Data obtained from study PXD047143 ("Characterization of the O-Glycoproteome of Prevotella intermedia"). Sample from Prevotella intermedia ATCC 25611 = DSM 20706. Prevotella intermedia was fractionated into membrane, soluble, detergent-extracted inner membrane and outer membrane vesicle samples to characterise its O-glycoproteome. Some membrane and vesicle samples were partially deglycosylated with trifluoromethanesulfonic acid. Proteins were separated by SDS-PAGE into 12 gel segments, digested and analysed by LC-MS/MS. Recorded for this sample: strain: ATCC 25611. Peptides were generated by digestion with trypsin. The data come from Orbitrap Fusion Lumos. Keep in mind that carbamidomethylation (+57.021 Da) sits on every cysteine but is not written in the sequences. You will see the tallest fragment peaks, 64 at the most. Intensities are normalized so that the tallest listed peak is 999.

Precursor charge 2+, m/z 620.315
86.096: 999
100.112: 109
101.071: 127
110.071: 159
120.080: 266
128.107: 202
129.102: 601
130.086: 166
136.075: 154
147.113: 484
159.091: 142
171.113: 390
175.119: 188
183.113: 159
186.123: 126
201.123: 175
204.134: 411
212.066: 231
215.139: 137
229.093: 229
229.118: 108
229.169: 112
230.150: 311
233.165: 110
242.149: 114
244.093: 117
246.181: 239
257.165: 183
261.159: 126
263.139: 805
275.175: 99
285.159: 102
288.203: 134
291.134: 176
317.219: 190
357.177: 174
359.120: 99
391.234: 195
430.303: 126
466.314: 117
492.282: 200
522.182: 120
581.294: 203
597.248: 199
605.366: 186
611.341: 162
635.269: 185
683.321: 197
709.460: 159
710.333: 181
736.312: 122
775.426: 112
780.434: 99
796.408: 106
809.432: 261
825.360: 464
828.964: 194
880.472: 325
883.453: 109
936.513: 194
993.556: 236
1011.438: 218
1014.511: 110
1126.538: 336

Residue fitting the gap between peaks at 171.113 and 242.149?
The difference is 71.036, which corresponds to alanine (A), residue mass 71.037.

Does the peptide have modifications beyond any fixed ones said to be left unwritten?
No, there is none to report.

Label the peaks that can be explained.
263.14: y2+ +PF, 391.23: y3+ +K, 492.28: y4+ +T, 605.37: y5+ +I, 883.45: y7+ +DY, 1126.54: y10+ +GAD, 171.11: b2+ +IG, 242.15: b3+ +A, 357.18: b4+ +D, 635.27: b6+ +DY, 244.09: int. GAD, 359.12: int. GADD, 86.10: imm L/I, 120.08: imm F, 136.08: imm Y

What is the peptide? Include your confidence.
IGADDYITKPF - 99%

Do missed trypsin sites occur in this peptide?
The peptide contains none.

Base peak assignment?
That's imm L/I at m/z 86.096, in other words the immonium ion of leucine or isoleucine.